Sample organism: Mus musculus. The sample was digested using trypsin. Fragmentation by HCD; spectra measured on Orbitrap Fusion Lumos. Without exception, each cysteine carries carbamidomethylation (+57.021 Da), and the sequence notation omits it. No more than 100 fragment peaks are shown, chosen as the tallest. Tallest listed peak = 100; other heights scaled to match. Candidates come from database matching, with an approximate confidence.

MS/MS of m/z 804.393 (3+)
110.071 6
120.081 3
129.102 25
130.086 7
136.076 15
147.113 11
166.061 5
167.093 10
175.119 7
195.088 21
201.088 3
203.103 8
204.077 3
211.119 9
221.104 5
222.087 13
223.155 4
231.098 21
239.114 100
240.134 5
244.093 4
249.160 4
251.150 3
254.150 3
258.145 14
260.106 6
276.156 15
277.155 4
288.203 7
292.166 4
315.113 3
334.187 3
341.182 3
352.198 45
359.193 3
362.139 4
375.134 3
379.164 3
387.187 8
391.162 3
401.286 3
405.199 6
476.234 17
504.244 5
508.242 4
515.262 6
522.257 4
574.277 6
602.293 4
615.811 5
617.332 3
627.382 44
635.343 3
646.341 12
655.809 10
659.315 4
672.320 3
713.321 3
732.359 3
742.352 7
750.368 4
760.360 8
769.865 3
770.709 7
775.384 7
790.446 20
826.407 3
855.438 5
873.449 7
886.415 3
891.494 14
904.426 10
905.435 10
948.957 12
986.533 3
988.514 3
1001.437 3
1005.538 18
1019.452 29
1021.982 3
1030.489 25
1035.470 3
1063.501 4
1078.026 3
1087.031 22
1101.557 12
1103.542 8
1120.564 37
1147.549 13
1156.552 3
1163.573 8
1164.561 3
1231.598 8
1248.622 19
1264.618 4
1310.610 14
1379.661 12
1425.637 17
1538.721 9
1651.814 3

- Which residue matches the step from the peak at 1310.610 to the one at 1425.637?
  Taking the difference yields 115.027, in agreement with aspartate (D), residue mass 115.027.

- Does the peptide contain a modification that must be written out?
  No reportable modification.

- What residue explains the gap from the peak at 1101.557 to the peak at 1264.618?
  The spacing comes out at 163.061. That corresponds to tyrosine (Y), residue mass 163.063.

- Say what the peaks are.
  b2 at 239.114, b3 at 352.198, y9 at 1019.452, y18²⁺ at 1030.489, y1-H2O at 129.102, y19²⁺ at 1087.031, y12 at 1425.637, y4 at 476.234, immonium Y at 136.076, y2 at 276.156, y2-H2O at 258.145, y11 at 1310.610, y10 at 1147.549, y17²⁺ at 948.957, y6 at 646.341, b10 at 1101.557, y1 at 147.113, y16²⁺ at 905.435, y8 at 904.426, y11²⁺ at 655.809, a2 at 211.119, y13 at 1538.721, b7 at 760.360, y3-H2O at 387.187, y3²⁺ at 203.103, b8 at 873.449, y7 at 775.384, y20³⁺ at 770.709, b7-H2O at 742.352, y1-NH3 at 130.086, y10²⁺ at 574.277, immonium H at 110.071, y3 at 405.199, b4 at 515.262, b8-H2O at 855.438, b2-H2O at 221.104, int YK at 292.166, b11 at 1264.618, int IY-CO at 249.160, int HI-CO at 223.155, int IY at 277.155, b5 at 602.293, b6 at 659.315, b9 at 986.533, y13²⁺ at 769.865, int HI at 251.150, y12²⁺ at 713.321, y19-H2O²⁺ at 1078.026, b3-H2O at 334.187, int AE at 201.088, int SGTL at 359.193, y9-H2O at 1001.437, y18-NH3²⁺ at 1021.982, y14 at 1651.814, y14²⁺ at 826.407, y8-H2O at 886.415

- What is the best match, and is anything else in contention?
  THIYSGTLLDYKDEEGIAEEK, probability 99%
Apparently also in the isolation window: TEMQDNTYPEILR, 2+, precursor 805.38. Ions: y1 at 175.119, b2 at 231.098, y2 at 288.203, b3 at 362.139, y3 at 401.286, y5 at 627.382, y6 at 790.446, y7 at 891.494, y8 at 1005.538, y9 at 1120.564, y10 at 1248.622, y11 at 1379.661